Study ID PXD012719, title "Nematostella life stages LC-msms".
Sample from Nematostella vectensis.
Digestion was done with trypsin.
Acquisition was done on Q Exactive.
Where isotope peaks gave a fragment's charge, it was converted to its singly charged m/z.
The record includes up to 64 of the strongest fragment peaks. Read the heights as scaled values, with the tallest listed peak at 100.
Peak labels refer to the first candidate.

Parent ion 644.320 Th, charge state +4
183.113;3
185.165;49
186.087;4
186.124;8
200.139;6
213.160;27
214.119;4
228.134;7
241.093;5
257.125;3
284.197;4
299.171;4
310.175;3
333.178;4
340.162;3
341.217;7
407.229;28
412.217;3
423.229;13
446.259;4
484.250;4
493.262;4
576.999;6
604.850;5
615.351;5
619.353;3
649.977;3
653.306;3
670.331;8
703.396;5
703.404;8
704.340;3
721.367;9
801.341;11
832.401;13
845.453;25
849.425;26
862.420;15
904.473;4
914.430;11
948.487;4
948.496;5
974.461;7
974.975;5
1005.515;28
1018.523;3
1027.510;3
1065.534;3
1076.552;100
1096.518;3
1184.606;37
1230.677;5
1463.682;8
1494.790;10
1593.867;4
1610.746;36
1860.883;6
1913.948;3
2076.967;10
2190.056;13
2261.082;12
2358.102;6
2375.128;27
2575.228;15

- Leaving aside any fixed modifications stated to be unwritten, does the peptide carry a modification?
  Modifications to report: none.

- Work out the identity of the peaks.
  [(333.178, "y3"), (446.259, "y4"), (1463.682, "y13"), (1610.746, "y14"), (862.420, "y15 2+"), (1860.883, "y16"), (974.461, "y17 2+"), (649.977, "y17 3+"), (2076.967, "y18"), (2190.056, "y19"), (2261.082, "y20"), (2375.128, "y21"), (200.139, "b2"), (423.229, "b12 3+"), (2358.102, "y21-NH3"), (183.113, "b2-NH3"), (703.396, "b13-H2O 2+"), (299.171, "internal NAL")]

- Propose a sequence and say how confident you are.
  {"AKNALESHIFGVRDEMNSELGEK": "confident"}

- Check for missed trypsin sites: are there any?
  The missed-cleavage count is 2, with no cut after K2 and R13.

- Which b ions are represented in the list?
  b2 and b12.

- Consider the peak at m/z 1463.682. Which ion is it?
  The peak at m/z 1463.682 belongs to y13, i.e. the last 13 residues (GVRDEMNSELGEK), charge 1+.